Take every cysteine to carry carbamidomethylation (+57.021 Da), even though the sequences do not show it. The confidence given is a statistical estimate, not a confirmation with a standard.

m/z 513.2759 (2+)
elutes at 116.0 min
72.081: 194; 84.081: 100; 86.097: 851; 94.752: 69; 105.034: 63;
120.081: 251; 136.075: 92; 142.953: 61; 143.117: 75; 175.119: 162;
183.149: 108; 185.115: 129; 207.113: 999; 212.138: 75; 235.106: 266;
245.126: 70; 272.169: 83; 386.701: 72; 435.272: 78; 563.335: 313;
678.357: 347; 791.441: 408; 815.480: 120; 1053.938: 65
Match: SFLDQLFR
Assignment confidence: 99%
Modified residues: none | Calculated mass: 1024.5342 Da | Explained intensity: 73% | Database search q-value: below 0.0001 | Species: Bacillus atrophaeus
Ions assigned: 175.119 (y(1)), 435.272 (y(3)), 563.335 (y(4)), 678.357 (y(5)), 791.441 (y(6)), 235.106 (b(2)), 207.113 (a(2)), 86.097 (imm(L/I)), 120.081 (imm(F))

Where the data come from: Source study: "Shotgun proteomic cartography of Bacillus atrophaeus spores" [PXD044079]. The sample derives from Bacillus atrophaeus ATCC 9372. Experimental condition: strain: ATCC 9372; material: spores; extract: SDS-PAGE single band, trypsin digest. Digest: trypsin. The instrument in this experiment was Q Exactive HF.